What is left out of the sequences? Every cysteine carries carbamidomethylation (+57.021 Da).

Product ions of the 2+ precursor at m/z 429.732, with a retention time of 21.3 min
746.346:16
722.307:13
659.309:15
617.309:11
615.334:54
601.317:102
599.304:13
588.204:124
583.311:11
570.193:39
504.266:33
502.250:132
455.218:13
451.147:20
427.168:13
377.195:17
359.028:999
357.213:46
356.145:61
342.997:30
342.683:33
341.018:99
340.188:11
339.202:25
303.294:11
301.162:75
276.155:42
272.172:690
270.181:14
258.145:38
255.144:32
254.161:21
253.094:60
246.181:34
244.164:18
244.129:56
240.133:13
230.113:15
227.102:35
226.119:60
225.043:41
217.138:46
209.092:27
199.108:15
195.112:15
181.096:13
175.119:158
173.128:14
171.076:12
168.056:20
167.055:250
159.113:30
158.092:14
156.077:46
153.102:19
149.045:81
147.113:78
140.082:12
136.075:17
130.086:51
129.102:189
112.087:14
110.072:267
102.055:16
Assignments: 147.113 -> y1 +K | 276.155 -> y2 +E | 502.250 -> y4 +PE | 615.334 -> y5 +I | 244.129 -> b2 +DK | 357.213 -> b3 +I | 583.311 -> b5 +PE | 129.102 -> y1-18 | 130.086 -> y1-17 | 258.145 -> y2-18 | 226.119 -> b2-18 | 227.102 -> b2-17 | 339.202 -> b3-18 | 340.188 -> b3-17 | 102.055 -> immonium E
Rank 1: DKIPEEK
Assignment confidence: low, 60%
Other candidates: nothing close

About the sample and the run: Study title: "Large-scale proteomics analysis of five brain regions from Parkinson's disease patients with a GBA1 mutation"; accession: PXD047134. Material from Homo sapiens was analysed. Recorded for this sample: material: brain tissue; clinical group: control. Protease: trypsin. Instrument = Q Exactive HF; fragmentation = HCD.